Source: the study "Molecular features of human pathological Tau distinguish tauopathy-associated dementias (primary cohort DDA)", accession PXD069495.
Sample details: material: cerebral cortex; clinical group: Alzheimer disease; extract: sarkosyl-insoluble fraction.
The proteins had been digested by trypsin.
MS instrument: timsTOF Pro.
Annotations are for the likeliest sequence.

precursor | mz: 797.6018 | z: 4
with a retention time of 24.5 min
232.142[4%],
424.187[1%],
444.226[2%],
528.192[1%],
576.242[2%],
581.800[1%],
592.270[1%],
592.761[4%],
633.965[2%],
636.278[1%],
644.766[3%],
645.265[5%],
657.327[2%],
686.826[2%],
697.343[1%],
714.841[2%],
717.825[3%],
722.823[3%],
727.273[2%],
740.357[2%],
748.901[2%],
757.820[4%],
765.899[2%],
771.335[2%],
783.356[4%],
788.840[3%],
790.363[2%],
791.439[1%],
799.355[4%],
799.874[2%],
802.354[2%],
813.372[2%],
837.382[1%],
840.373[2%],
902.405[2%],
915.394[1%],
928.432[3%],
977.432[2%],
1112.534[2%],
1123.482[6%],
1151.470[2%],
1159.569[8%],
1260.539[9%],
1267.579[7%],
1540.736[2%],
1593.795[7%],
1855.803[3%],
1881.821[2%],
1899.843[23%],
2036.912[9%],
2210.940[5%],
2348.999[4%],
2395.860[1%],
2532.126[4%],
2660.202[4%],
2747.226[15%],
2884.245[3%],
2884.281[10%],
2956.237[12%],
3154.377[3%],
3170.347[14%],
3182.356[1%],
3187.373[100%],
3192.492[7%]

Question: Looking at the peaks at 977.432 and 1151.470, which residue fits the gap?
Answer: Here the gap is 174.038, a match for cysteine (C) with propionamide with its residue mass of 174.046.

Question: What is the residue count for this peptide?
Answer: Residues: 27.

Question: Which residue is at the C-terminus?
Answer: R, arginine.

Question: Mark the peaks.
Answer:
ion	m/z
y2	232.142
y4	444.226
y10	1159.569
y13++	714.841
y15++	837.382
y17	1899.843
y17+++	633.965
y18	2036.912
y19	2210.940
y20+++	783.356
y22	2532.126
y23	2660.202
y24	2747.226
y25	2884.281
b4	528.192
b6	727.273
b7	840.373
b8	977.432
b9	1151.470
b9++	576.242
b10++	644.766
b12++	757.820
b23+++	915.394
b25	2956.237
y6-NH3	697.343
y17-H2O	1881.821
a9	1123.482
precursor	3187.373
b10++ iso1	645.265

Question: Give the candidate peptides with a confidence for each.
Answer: C[Propionamide]EHSQALHC[Propionamide]HPEAC[Propionamide]GPDATC[Propionamide]VNRPDGR (99%)

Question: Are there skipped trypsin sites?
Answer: Zero missed sites.